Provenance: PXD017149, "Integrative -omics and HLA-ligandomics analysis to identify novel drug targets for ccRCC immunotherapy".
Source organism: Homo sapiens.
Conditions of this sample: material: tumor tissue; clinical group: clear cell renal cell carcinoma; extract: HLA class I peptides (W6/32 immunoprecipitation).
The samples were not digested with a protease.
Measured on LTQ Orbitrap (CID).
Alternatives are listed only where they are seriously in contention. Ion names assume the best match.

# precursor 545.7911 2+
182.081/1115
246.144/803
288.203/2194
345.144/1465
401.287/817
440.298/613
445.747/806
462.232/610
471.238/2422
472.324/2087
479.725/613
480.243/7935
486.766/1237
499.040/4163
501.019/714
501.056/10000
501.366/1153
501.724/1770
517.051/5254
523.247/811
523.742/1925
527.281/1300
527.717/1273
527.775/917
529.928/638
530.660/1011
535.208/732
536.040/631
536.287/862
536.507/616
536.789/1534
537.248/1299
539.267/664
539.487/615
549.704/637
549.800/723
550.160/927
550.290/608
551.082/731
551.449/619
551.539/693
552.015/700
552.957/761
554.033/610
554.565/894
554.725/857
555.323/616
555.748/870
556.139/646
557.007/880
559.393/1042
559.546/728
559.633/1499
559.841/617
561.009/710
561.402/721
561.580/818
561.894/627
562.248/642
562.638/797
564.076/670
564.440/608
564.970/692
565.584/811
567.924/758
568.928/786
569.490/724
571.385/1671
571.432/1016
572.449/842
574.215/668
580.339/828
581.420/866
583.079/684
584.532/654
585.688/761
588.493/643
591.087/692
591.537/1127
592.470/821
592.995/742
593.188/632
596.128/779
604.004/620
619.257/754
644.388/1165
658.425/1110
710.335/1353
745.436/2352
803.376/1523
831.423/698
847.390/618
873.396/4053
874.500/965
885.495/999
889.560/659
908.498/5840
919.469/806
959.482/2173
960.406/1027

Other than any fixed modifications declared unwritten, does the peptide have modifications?
No reportable modification.

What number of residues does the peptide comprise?
It has 10 residues.

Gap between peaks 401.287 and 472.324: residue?
Subtraction gives 71.037, which matches the residue mass of alanine (A) (71.037).

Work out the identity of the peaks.
- 288.203: y2
- 401.287: y3
- 472.324: y4
- 658.425: y6
- 874.500: y8
- 619.257: b6
- 803.376: b8
- 959.482: b9
- 480.243: b9²⁺
- 471.238: b9-H2O²⁺
- 536.789: precursor-H2O²⁺
- 440.298: internal-VALR

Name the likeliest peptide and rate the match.
DTSESVALRL
Match confidence: near certain, 99%

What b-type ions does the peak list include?
b6, b8 and b9.

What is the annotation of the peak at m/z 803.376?
What appears at m/z 803.376 is b8, namely the first 8 residues (DTSESVAL), charge 1+.

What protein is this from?
Collagen alpha-1(VI) chain (COL6A1, P12109), residues 43 to 52.

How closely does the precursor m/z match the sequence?
Since the calculated m/z is 545.7906, the error works out to +1.0 ppm.